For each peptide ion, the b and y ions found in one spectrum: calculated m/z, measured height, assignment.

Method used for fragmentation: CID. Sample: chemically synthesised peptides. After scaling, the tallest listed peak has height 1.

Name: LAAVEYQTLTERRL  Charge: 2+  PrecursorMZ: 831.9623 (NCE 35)
256.166; 0.010 <b3>
288.203; 0.010 <y2>
444.304; 0.050 <y3>
590.328; 0.140 <y9++>
647.340; 0.020 <b6>
704.383; 0.020 <y11++>
739.902; 0.040 <y12++>
766.415; 0.070 <b13++>
775.398; 1.000 <b7>
1375.722; 0.020 <b12>

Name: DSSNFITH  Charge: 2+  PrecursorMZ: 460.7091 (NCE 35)
156.077; 0.081 <y1>
203.066; 0.378 <b2>
257.124; 0.297 <y2>
290.098; 0.041 <b3>
316.164; 0.027 <y5++>
359.680; 0.108 <y6++>
370.208; 0.716 <y3>
403.196; 0.081 <y7++>
404.141; 0.176 <b4>
517.277; 0.500 <y4>
551.210; 0.284 <b5>
631.320; 0.406 <y5>
664.294; 0.108 <b6>
718.352; 1.000 <y6>
765.341; 0.027 <b7>

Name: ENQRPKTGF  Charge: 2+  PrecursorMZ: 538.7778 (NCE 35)
166.086; 0.333 <y1>
223.108; 0.212 <y2>
226.629; 0.151 <y4++>
244.093; 0.106 <b2>
275.155; 0.030 <y5++>
313.156; 0.015 <b5++>
324.155; 0.364 <y3>
353.206; 0.076 <y6++>
372.151; 0.076 <b3>
377.204; 0.045 <b6++>
417.235; 0.303 <y7++>
427.728; 0.697 <b7++>
452.250; 0.030 <y4>
456.238; 0.712 <b8++>
474.257; 0.970 <y8++>
528.253; 0.636 <b4>
549.303; 0.682 <y5>
625.305; 0.045 <b5>
705.404; 0.242 <y6>
753.400; 1.000 <b6>
833.463; 0.136 <y7>
854.448; 0.061 <b7>

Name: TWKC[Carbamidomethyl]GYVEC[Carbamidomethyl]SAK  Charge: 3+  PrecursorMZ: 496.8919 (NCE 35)
147.113; 0.010 <y1>
218.150; 0.020 <y2>
288.134; 0.180 <b2>
297.631; 0.020 <y5++>
305.182; 0.030 <y3>
347.165; 0.130 <y6++>
398.676; 0.110 <b6++>
416.229; 0.010 <b3>
428.697; 0.020 <y7++>
448.210; 0.060 <b7++>
457.208; 0.020 <y8++>
465.213; 0.200 <y4>
512.732; 0.020 <b8++>
537.223; 0.050 <y9++>
576.260; 0.050 <b4>
592.747; 0.040 <b9++>
594.255; 0.490 <y5>
601.271; 1.000 <y10++>
633.281; 0.020 <b5>
671.781; 0.030 <b11++>
693.324; 0.290 <y6>
694.310; 0.310 <y11++>
796.345; 0.120 <b6>
856.387; 0.010 <y7>
895.413; 0.020 <b7>
1073.439; 0.020 <y9>

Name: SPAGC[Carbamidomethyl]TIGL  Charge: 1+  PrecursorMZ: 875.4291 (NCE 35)
313.151; 0.025 <b4>
473.181; 0.185 <b5>
563.286; 0.037 <y5>
574.229; 0.210 <b6>
620.307; 0.086 <y6>
687.313; 1.000 <b7>
691.344; 0.049 <y7>
744.334; 0.198 <b8>
788.397; 0.062 <y8>

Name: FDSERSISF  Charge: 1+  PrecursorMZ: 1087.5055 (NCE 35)
609.336; 0.100 <y5>
635.278; 0.050 <b5>
722.310; 0.020 <b6>
738.378; 0.010 <y6>
825.410; 1.000 <y7>
835.394; 0.020 <b7>
922.427; 0.040 <b8>
940.437; 0.150 <y8>

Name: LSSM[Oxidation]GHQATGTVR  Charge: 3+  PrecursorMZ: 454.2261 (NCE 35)
201.123; 0.090 <b2>
366.704; 0.010 <y7++>
379.169; 0.030 <b7++>
414.687; 0.040 <b8++>
432.257; 0.050 <y4>
435.191; 0.010 <b4>
463.744; 0.060 <y9++>
533.304; 0.060 <y5>
537.261; 0.070 <y10++>
580.777; 1.000 <y11++>
604.341; 0.030 <y6>
624.294; 0.590 <y12++>
629.271; 0.250 <b6>
732.400; 0.010 <y7>

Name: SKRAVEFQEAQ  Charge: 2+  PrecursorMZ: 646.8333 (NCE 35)
218.114; 0.050 <y2>
347.156; 0.020 <y3>
372.235; 0.020 <b3>
409.730; 0.010 <b7++>
443.272; 0.030 <b4>
473.759; 0.070 <b8++>
475.215; 0.060 <y4>
538.280; 0.220 <b9++>
539.270; 0.010 <y9++>
542.341; 0.200 <b5>
573.799; 1.000 <b10++>
603.317; 0.060 <y10++>
622.283; 0.110 <y5>
671.383; 0.220 <b6>
751.326; 0.040 <y6>
818.452; 0.160 <b7>
921.431; 0.020 <y8>
946.510; 0.240 <b8>
1075.553; 0.220 <b9>
1077.532; 0.040 <y9>
1146.590; 0.270 <b10>

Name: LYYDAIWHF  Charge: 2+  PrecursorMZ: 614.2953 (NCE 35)
277.155; 0.270 <b2>
303.145; 0.060 <y2>
394.690; 0.030 <y6++>
440.218; 0.050 <b3>
476.222; 0.040 <y7++>
489.224; 0.240 <y3>
531.756; 0.170 <b8++>
555.245; 0.070 <b4>
557.753; 0.030 <y8++>
602.309; 0.170 <y4>
626.282; 0.060 <b5>
673.346; 0.110 <y5>
739.366; 0.150 <b6>
788.373; 0.220 <y6>
925.445; 0.050 <b7>
951.436; 1.000 <y7>
1062.504; 0.060 <b8>
1114.499; 0.040 <y8>

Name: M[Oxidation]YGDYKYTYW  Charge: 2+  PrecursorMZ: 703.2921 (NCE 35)
205.097; 0.120 <y1>
311.106; 0.181 <b2>
368.160; 0.337 <y2>
380.687; 0.024 <y5++>
387.660; 0.024 <b6++>
462.219; 0.048 <y6++>
469.208; 0.072 <y3>
483.154; 0.193 <b4>
519.716; 0.084 <b8++>
548.243; 0.072 <y8++>
601.247; 0.434 <b9++>
629.774; 0.096 <y9++>
632.271; 0.157 <y4>
646.218; 0.301 <b5>
760.366; 0.145 <y5>
774.313; 0.072 <b6>
923.430; 0.229 <y6>
937.376; 0.120 <b7>
1038.457; 0.578 <y7>
1095.478; 0.374 <y8>
1201.487; 1.000 <b9>
1258.542; 0.024 <y9>

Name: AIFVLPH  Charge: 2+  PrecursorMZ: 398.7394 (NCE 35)
185.128; 0.290 <b2>
253.130; 0.040 <y2>
306.679; 0.250 <y5++>
332.197; 0.100 <b3>
363.221; 0.010 <y6++>
366.214; 0.100 <y3>
431.265; 0.070 <b4>
465.282; 0.170 <y4>
544.349; 0.030 <b5>
612.350; 1.000 <y5>

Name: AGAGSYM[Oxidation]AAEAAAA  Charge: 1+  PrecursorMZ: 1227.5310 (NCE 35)
654.255; 0.030 <b7>
721.319; 0.020 <y8>
725.292; 0.060 <b8>
796.329; 0.120 <b9>
884.382; 0.020 <y9>
925.372; 0.200 <b10>
996.409; 0.410 <b11>
1067.446; 0.710 <b12>
1099.472; 0.020 <y12>
1138.483; 1.000 <b13>

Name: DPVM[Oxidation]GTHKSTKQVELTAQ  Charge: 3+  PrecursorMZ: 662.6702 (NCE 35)
218.114; 0.030 <y2>
319.161; 0.020 <y3>
432.245; 0.010 <y4>
561.288; 0.010 <y5>
599.798; 0.020 <b11++>
616.846; 0.020 <y11++>
713.361; 0.050 <b13++>
764.410; 0.030 <y14++>
777.883; 0.060 <b14++>
834.425; 0.220 <b15++>
837.928; 0.020 <y15++>
884.949; 0.430 <b16++>
887.462; 0.020 <y16++>
920.467; 1.000 <b17++>